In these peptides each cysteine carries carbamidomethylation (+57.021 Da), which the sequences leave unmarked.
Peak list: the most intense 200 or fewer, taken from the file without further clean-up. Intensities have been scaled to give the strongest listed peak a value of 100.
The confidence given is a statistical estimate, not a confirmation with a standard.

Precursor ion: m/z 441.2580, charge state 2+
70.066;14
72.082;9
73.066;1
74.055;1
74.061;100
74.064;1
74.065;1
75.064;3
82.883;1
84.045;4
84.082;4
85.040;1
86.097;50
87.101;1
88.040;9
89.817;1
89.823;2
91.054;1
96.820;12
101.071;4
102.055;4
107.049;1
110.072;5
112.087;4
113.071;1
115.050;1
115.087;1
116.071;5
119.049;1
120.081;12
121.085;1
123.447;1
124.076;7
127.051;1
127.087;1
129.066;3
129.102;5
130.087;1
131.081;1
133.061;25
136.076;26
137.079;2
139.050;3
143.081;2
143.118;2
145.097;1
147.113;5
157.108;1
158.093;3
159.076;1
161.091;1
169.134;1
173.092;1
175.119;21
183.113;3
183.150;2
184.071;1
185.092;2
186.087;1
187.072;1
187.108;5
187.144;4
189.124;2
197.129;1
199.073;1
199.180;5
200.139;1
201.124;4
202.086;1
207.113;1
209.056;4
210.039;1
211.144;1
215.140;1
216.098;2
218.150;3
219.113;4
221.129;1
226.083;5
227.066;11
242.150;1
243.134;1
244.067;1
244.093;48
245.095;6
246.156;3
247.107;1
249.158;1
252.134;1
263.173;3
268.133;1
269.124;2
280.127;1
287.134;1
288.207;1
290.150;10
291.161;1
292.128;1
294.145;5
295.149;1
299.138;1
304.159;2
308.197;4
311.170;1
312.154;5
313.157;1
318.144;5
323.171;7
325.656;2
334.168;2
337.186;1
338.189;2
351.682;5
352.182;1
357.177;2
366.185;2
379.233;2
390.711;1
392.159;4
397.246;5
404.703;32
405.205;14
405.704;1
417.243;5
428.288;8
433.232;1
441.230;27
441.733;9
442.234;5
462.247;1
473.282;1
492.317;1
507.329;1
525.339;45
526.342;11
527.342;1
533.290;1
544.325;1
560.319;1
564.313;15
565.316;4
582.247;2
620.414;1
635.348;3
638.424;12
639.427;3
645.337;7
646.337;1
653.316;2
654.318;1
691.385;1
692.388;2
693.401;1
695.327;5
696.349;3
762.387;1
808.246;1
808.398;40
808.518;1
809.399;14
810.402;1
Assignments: 147.113 -> y1, 218.150 -> y2, 428.288 -> y4, 525.339 -> y5, 263.173 -> y5++, 638.424 -> y6, 244.093 -> b2, 357.177 -> b3, 129.102 -> y1-H2O, 130.087 -> y1-NH3, 200.139 -> y2-H2O, 201.124 -> y2-NH3, 226.083 -> b2-H2O, 227.066 -> b2-NH3, 88.040 -> a1, 216.098 -> a2, 308.197 -> internal LPP, 379.233 -> internal PPLA, 70.066 -> imm(P), 84.045 -> imm(Q-NH3), 84.082 -> imm(K-NH3), 86.097 -> imm(L/I), 101.071 -> imm(Q), 87.101 -> imm(L/I) isotope, 245.095 -> b2 isotope, 526.342 -> y5 isotope, 527.342 -> y5 2nd isotope, 639.427 -> y6 isotope
Putative peptide: DQLPPLAK - 0.98
Mass error: -0.4 ppm
Share of listed intensity explained: 31%
Cleavages seen: 5 of 7
Measured neutral mass: 880.501 Da

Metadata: Conditions of this sample: organism: Synechococcus; treatment: uninfected. The peptides result from digestion with trypsin. Instrument: Q Exactive; fragmentation: HCD.